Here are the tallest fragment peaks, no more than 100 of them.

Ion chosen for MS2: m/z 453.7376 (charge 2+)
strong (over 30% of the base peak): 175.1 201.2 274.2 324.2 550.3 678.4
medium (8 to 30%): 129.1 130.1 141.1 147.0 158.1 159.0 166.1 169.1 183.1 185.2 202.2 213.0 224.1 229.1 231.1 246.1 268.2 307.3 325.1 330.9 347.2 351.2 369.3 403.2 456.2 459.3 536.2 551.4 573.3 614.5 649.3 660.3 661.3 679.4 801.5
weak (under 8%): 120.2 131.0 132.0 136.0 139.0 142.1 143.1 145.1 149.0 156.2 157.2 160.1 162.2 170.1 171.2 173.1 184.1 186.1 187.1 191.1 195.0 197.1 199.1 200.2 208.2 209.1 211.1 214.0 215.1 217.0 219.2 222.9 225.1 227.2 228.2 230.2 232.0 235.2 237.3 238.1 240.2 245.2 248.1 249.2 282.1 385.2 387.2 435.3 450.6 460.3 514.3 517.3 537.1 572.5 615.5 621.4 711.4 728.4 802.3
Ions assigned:
175.1 → y1
274.2 → y2
403.2 → y3
550.3 → y4
678.4 → y5
229.1 → b2
158.1 → y1-NH3
660.3 → y5-H2O
661.3 → y5-NH3
211.1 → b2-H2O
201.2 → a2
551.4 → y4 isotope
679.4 → y5 isotope
Potential peptides: {"DLQFEVR": "99%"}
Monoisotopic mass: 905.4607 Da; Precursor mass error: -0.0 ppm; Bond coverage: 5 of 6; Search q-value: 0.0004; Observed mass: 905.461 Da; Residues whose order the peaks leave open: D1-L2

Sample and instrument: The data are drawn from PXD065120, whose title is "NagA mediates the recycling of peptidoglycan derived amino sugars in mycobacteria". The sample derives from Mycolicibacterium smegmatis. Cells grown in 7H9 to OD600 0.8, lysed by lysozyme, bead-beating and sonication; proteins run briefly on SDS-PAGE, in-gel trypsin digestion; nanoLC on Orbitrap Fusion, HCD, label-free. Experimental condition: material: whole cells; medium: Middlebrook 7H9; time: mid-exponential phase (OD600 0.8); genotype: nagA deletion mutant. Proteins were cut into peptides with trypsin. Which instrument? Orbitrap Fusion. Low-resolution MS/MS; allow 0.5 m/z on fragment masses.